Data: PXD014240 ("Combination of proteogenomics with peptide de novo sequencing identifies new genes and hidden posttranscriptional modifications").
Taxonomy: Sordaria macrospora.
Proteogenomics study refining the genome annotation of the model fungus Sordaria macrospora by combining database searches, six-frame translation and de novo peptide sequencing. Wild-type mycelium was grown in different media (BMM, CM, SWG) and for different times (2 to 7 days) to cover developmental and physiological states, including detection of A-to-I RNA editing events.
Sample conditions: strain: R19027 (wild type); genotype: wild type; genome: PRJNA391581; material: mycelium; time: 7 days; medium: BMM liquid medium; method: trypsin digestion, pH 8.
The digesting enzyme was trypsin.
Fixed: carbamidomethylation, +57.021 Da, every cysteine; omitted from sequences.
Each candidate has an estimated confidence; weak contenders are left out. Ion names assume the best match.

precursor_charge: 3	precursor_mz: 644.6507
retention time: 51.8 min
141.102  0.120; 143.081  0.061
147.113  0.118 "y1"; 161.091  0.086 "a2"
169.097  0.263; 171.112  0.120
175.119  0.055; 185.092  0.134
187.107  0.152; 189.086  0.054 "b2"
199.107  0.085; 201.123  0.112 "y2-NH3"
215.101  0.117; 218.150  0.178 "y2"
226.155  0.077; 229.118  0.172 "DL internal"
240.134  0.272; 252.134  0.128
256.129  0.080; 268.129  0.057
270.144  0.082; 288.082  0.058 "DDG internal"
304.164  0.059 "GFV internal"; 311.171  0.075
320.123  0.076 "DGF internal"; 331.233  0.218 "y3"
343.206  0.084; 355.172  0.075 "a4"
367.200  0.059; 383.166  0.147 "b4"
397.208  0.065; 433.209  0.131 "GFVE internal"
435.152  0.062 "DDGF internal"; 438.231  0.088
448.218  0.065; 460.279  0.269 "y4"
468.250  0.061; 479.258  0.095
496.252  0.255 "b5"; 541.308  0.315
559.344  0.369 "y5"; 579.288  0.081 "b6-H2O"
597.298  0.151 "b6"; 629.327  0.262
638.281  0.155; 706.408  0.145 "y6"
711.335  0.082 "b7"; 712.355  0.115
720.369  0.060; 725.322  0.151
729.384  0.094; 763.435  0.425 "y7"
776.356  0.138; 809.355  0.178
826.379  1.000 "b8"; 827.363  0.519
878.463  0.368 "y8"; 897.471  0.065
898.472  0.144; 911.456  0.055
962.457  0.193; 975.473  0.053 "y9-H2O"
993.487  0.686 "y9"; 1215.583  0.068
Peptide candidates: {"TSGHLTNDLDDGFVEIAK": "99%"}
Modified residues: none
Formula: C83H130N22O31
Error: +1.6 ppm
Share of listed intensity explained: 53%
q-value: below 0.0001
Protein match: Rieske domain-containing protein (SMACR_07575, A0A8S8ZZE5)
Protein positions: 173-190
Taxon: Sordaria macrospora
Precursor neutral mass: 1930.930 Da
Stretches of unproven order: T1-S2, G3-H4